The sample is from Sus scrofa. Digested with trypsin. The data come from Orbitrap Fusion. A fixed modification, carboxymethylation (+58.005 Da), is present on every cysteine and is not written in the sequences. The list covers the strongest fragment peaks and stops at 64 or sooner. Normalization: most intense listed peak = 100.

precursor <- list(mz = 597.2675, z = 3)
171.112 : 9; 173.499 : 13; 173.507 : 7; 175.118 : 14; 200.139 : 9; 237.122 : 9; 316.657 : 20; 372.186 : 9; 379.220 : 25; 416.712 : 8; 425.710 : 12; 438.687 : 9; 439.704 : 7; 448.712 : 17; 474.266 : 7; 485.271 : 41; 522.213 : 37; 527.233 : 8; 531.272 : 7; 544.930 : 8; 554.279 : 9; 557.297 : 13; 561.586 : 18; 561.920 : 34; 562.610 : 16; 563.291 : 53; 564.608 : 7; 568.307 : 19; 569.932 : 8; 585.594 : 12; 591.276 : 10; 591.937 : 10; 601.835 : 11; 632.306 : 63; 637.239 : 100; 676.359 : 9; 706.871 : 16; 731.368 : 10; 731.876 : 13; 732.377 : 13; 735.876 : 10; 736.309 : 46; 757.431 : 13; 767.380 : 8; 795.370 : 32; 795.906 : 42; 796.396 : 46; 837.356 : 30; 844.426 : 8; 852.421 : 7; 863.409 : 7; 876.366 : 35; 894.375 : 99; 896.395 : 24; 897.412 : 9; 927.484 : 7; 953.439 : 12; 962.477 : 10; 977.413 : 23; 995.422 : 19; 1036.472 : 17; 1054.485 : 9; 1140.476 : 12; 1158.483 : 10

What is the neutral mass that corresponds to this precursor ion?
Computed: 1788.781 Da. Method: (m/z − 1.00728) × 3.

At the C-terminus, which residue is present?
Arginine (R).

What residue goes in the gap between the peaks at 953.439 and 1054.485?
With a residue mass of 101.048, threonine (T) matches the gap of 101.046.

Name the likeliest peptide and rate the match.
KGADIM[+15.9949]YTGTVDCWR
Confidence: confident

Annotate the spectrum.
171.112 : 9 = ?; 173.499 : 13 = ?; 173.507 : 7 = ?; 175.118 : 14 = y1; 200.139 : 9 = ?; 237.122 : 9 = ?; 316.657 : 20 = b6^2; 372.186 : 9 = b4; 379.220 : 25 = ?; 416.712 : 8 = ?; 425.710 : 12 = ?; 438.687 : 9 = y7-H2O^2; 439.704 : 7 = b8-H2O^2; 448.712 : 17 = b8^2; 474.266 : 7 = ?; 485.271 : 41 = b5; 522.213 : 37 = y3; 527.233 : 8 = ?; 531.272 : 7 = ?; 544.930 : 8 = ?; 554.279 : 9 = ?; 557.297 : 13 = ?; 561.586 : 18 = ?; 561.920 : 34 = ?; 562.610 : 16 = ?; 563.291 : 53 = ?; 564.608 : 7 = ?; 568.307 : 19 = b6-CH4SO; 569.932 : 8 = ?; 585.594 : 12 = ?; 591.276 : 10 = ?; 591.937 : 10 = ?; 601.835 : 11 = ?; 632.306 : 63 = b6; 637.239 : 100 = y4; 676.359 : 9 = ?; 706.871 : 16 = ?; 731.368 : 10 = b7-CH4SO; 731.876 : 13 = ?; 732.377 : 13 = ?; 735.876 : 10 = ?; 736.309 : 46 = y5; 757.431 : 13 = ?; 767.380 : 8 = ?; 795.370 : 32 = b7; 795.906 : 42 = ?; 796.396 : 46 = ?; 837.356 : 30 = y6; 844.426 : 8 = ?; 852.421 : 7 = ?; 863.409 : 7 = ?; 876.366 : 35 = y7-H2O; 894.375 : 99 = y7; 896.395 : 24 = ?; 897.412 : 9 = ?; 927.484 : 7 = ?; 953.439 : 12 = b9; 962.477 : 10 = ?; 977.413 : 23 = y8-H2O; 995.422 : 19 = y8; 1036.472 : 17 = b10-H2O; 1054.485 : 9 = b10; 1140.476 : 12 = y9-H2O; 1158.483 : 10 = y9

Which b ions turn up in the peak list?
b4, b5, b6, b7, b8, b9 and b10.

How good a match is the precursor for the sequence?
-0.2 ppm, based on a calculated m/z of 597.2676.